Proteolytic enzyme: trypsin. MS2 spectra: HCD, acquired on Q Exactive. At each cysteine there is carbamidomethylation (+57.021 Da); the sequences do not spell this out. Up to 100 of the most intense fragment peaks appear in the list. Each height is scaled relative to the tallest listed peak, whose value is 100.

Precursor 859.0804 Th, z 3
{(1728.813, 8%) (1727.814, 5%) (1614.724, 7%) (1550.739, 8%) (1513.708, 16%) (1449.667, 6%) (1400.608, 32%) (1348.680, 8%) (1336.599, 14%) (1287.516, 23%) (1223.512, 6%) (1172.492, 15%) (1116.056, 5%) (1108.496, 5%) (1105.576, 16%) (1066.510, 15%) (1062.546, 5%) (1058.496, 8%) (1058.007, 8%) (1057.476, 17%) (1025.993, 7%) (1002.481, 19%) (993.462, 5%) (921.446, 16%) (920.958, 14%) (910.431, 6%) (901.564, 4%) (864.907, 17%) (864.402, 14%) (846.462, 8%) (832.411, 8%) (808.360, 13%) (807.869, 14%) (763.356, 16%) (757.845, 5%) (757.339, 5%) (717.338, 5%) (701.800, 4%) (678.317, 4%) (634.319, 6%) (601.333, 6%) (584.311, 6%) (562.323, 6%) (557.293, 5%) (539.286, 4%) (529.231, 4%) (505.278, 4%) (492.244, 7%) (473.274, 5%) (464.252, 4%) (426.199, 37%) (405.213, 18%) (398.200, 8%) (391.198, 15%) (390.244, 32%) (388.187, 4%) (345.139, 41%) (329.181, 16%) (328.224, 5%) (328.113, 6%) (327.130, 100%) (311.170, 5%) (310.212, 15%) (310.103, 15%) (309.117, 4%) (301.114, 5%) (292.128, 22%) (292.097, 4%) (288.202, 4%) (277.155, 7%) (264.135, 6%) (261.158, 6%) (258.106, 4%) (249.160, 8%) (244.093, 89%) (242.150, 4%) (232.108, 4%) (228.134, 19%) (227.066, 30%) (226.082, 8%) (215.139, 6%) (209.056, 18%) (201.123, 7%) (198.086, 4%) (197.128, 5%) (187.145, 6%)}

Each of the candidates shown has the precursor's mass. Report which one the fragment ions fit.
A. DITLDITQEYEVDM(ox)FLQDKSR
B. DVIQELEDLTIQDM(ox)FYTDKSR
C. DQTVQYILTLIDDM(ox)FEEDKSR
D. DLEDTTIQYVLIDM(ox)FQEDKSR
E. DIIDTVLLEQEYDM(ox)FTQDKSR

C; DQTVQYILTLIDDM(ox)FEEDKSR. Per candidate, the matched b and y ions number 2 for A, 2 for B, 23 for C, 3 for D and 2 for E.

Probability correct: 99%
Fragment assignments: 390.244 = y3, 505.278 = y4, 634.319 = y5, 763.356 = y6, 910.431 = y7, 1057.476 = y8, 529.231 = y8^2, 1172.492 = y9, 1287.516 = y10, 1400.608 = y11, 1513.708 = y12, 757.339 = y12^2, 1614.724 = y13, 807.869 = y13^2, 1727.814 = y14, 864.402 = y14^2, 920.958 = y15^2, 1002.481 = y16^2, 1066.510 = y17^2, 1116.056 = y18^2, 244.093 = b2, 345.139 = b3, 1062.546 = b9, 1108.496 = y9-CH4SO, 1223.512 = y10-CH4SO, 1336.599 = y11-CH4SO, 1550.739 = y13-CH4SO, 832.411 = y14-CH4SO^2, 993.462 = y16-H2O^2, 1058.007 = y17-NH3^2, 226.082 = b2-H2O, 227.066 = b2-NH3, 327.130 = b3-H2O, 328.113 = b3-NH3, 426.199 = b4-H2O, 187.145 = int. LT-CO, 197.128 = int. LT-H2O, 201.123 = int. TV, 215.139 = int. LT, 228.134 = int. VQ, 249.160 = int. YI-CO, 264.135 = int. QY-CO, 277.155 = int. YI, 292.128 = int. QY, 310.212 = int. ILT-H2O, 311.170 = int. QTV-H2O, 328.224 = int. ILT, 329.181 = int. QTV, 391.198 = int. VQY, 405.213 = int. QYI, 492.244 = int. TVQY, 757.845 = y12^2 iso1, 864.907 = y14^2 iso1, 1728.813 = y14 iso1